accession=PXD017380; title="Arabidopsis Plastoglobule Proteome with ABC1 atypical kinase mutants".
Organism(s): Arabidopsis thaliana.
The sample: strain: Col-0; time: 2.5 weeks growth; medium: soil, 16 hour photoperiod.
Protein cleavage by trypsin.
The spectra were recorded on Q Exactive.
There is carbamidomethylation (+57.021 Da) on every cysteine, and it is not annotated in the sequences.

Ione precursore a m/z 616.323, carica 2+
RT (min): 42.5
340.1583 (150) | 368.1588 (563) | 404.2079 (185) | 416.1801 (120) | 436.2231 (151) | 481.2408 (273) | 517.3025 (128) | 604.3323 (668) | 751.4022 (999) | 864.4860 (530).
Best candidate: (-17.03)-QAGQLFSLDAAK
Estimated probability: 90%
Mods: cyclisation to pyroglutamate on the N-terminus | Molecular formula: C55H86N14O18 | Calculated mass: 1230.6245 Da | Explained intensity: 84% | Bond coverage: 4 of 11 | Species: Arabidopsis thaliana | Residues the ladder does not order: Q1-Q4, L8-K12
Assignments: 368.1588 [b4]; 481.2408 [b5]; 517.3025 [y5]; 604.3323 [y6]; 751.4022 [y7]; 864.4860 [y8]